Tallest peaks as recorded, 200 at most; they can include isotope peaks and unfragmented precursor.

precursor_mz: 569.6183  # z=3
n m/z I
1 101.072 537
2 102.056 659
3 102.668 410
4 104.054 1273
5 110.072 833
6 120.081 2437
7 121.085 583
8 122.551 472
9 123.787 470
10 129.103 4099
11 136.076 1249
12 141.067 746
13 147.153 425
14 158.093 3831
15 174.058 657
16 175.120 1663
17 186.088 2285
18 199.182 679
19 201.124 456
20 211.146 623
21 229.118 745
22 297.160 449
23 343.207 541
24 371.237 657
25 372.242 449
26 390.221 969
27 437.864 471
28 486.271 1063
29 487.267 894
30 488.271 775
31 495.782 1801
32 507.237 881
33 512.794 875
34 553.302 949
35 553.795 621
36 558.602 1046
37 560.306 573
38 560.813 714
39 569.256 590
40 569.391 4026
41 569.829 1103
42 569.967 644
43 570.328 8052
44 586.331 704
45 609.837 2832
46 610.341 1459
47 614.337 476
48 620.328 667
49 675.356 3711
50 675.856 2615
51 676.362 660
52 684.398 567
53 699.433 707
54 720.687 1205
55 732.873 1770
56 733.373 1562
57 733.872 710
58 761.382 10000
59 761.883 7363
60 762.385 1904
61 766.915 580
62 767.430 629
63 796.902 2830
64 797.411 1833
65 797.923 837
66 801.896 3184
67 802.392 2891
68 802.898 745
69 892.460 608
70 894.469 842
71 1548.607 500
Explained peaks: 175.120 -> y(1) | 507.237 -> y(4) | 620.328 -> y(5) | 495.782 -> y(8)²⁺ | 553.302 -> y(9)²⁺ | 609.837 -> y(10)²⁺ | 675.356 -> y(11)²⁺ | 732.873 -> y(12)²⁺ | 761.382 -> y(13)²⁺ | 796.902 -> y(14)²⁺ | 186.088 -> b(2) | 487.267 -> y(8)-NH3²⁺ | 158.093 -> a(2) | 201.124 -> internal-LS | 229.118 -> internal-ID | 486.271 -> internal-DRLT | 104.054 -> M immonium | 610.341 -> y(10)²⁺ M+1 | 675.856 -> y(11)²⁺ M+1 | 676.362 -> y(11)²⁺ M+2 | 733.373 -> y(12)²⁺ M+1 | 733.872 -> y(12)²⁺ M+2 | 761.883 -> y(13)²⁺ M+1 | 762.385 -> y(13)²⁺ M+2 | 797.411 -> y(14)²⁺ M+1
Suggested sequence: NAGDMIDRLTLSMNR
Chance of being right: 0.99
Not ruled out: n/a
PTMs: none
Formula: C68H119N23O24S2
Calculated mass: 1705.8240 Da
Matched intensity: 52%
Cleavages seen: 10 of 14

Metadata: Sample species: Desulfofundulus sp. TPOSR. Proteins were subjected to digestion with trypsin. The peptide ions were fragmented by HCD; the mass spectrometer was Orbitrap Exploris 480.